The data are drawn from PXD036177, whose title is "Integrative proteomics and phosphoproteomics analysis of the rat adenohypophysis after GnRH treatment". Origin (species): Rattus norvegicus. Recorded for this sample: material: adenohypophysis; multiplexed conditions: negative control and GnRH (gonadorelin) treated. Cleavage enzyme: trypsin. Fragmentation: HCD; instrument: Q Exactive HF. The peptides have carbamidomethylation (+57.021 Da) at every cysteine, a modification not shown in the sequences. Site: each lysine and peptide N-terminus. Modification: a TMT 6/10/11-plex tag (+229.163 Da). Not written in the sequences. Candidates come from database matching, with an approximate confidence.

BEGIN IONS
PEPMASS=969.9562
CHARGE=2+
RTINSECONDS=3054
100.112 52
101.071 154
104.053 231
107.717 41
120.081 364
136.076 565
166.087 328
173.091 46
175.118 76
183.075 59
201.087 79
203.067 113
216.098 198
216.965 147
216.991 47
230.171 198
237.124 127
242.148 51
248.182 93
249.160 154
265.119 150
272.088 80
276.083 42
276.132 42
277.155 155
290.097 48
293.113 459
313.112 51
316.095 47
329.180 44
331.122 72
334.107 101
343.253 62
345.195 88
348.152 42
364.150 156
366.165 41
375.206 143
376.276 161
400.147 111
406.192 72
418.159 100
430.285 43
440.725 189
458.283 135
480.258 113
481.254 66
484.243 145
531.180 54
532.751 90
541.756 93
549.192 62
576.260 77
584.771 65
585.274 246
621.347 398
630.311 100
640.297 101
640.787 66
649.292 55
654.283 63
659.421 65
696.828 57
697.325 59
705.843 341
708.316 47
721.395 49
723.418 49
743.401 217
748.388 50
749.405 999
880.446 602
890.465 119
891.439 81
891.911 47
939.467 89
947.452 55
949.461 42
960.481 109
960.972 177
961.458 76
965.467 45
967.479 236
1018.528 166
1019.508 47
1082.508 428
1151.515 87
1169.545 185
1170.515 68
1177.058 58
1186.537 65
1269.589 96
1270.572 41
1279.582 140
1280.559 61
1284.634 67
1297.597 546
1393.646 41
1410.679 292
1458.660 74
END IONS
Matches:
#1 DLYQMSDSQLYEAF, probability 99%
Theoretical neutral mass: 1937.8920 Da
Share of listed intensity explained: 61%
Bond coverage: 13 of 13
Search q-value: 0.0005
Protein match: Dihydropyrimidinase-related protein 1 (Crmp1, Q62950)
Taxon: Rattus norvegicus
Termini: one end was not made by the enzyme
Order taken from the database: none
Peak assignments:
101.071 → immonium Q
104.053 → immonium M
120.081 → immonium F
136.076 → immonium Y
166.087 → y1
173.091 → internal EA-CO
183.075 → internal EA-H2O
201.087 → internal EA
203.067 → internal SD
216.098 → internal SQ
230.171 → whole tag
237.124 → y2
242.148 → internal QL
249.160 → internal LY-CO
265.119 → internal YE-CO
272.088 → internal SDS-H2O
277.155 → internal LY
290.097 → internal SDS
293.113 → internal YE
316.095 → internal MSD-H2O
329.180 → internal SQL
334.107 → internal MSD
345.195 → b1
348.152 → y3-H2O
364.150 → internal YEA
366.165 → y3
418.159 → internal SDSQ
430.285 → a2
458.283 → b2
621.347 → b3
749.405 → b4
880.446 → b5
949.461 → b6-H2O
967.479 → b6
1082.508 → b7
1169.545 → b8
1279.582 → b9-H2O
1280.559 → b9-NH3
1297.597 → b9
1393.646 → b10-NH3
1410.679 → b10